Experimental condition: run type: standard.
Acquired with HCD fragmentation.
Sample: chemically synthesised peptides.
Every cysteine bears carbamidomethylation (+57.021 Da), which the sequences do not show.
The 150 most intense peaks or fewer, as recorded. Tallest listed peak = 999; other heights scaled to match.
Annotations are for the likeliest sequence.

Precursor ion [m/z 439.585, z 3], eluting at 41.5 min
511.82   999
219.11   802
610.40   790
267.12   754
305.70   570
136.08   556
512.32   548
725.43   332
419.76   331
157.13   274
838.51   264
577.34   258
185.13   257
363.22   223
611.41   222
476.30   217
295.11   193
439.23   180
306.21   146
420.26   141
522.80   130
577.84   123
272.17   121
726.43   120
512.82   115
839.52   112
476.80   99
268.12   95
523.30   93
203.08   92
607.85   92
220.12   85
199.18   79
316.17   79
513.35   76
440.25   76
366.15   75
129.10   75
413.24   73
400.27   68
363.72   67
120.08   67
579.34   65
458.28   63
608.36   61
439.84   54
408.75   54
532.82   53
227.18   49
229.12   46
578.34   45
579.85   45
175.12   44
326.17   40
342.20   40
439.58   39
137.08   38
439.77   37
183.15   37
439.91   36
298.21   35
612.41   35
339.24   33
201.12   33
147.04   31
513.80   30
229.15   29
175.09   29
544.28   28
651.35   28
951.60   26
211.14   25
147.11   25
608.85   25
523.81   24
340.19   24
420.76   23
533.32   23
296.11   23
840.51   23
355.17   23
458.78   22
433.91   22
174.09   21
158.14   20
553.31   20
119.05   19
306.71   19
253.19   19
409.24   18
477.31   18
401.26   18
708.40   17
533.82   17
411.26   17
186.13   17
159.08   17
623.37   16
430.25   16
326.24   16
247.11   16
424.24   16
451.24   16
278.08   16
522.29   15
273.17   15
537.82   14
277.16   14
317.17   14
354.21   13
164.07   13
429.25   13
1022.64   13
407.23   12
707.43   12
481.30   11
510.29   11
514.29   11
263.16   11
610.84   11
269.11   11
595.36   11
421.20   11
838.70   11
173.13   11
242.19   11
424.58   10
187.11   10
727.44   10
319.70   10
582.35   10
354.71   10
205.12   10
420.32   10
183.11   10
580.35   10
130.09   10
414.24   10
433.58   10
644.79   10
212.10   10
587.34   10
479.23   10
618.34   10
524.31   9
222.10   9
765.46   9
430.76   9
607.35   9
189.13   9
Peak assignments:
y1 +R: 175.12
y2 +P: 272.17
y3 +K: 400.27
y4 +L: 513.35
y5 +P: 610.40
y5^2+: 305.70
y6 +D: 725.43
y6^2+: 363.22
y7 +I: 838.51
y7^2+: 419.76
y8 +I: 951.60
y8^2+: 476.30
y9 +A: 1022.64
y9^2+: 511.82
y10^2+ +M: 577.34
b2 +YM: 295.11
b3 +A: 366.15
b4 +I: 479.23
y6-NH3: 708.40
y6-H2O^2+: 354.21
y6-NH3^2+: 354.71
a2: 267.12
a4: 451.24
precursor-H2O^3+: 433.58
precursor-NH3^3+: 433.91
precursor^3+: 439.58
internal-AI-CO: 157.13
internal-MA-CO: 175.09
internal-PL-CO: 183.15
internal-AI: 185.13
internal-II-CO: 199.18
internal-ID-CO: 201.12
internal-MA: 203.08
internal-PL: 211.14
internal-II: 227.18
internal-ID: 229.12
internal-LK: 242.19
internal-AII: 298.21
internal-MAI: 316.17
internal-IDP: 326.17
internal-PLK: 339.24
internal-IID: 342.20
internal-AIID: 413.24
internal-MAII: 429.25
immonium Y: 136.08
immonium Y iso1: 137.08
internal-AI-CO iso1: 158.14
internal-AI iso1: 186.13
a2 iso1: 268.12
y2 iso1: 273.17
b2 iso1: 296.11
y5^2+ iso1: 306.21
y5^2+ iso2: 306.71
internal-MAI iso1: 317.17
y6^2+ iso1: 363.72
internal-AIID iso1: 414.24
y7^2+ iso1: 420.26
y7^2+ iso2: 420.76
y8^2+ iso1: 476.80
y8^2+ iso2: 477.31
y9^2+ iso1: 512.32
y9^2+ iso2: 512.82
y10^2+ iso1: 577.84
y10^2+ iso2: 578.34
y5 iso1: 611.41
y5 iso2: 612.41
y6 iso1: 726.43
y6 iso2: 727.44
y7 iso1: 839.52
y7 iso2: 840.51
Rank 1: YMAIIDPLKPR
Assignment confidence: 99%
Competing matches: -
Molecular formula: C61H101N15O15S; Backbone bonds with an ion: 10 of 10; Stretches of unproven order: none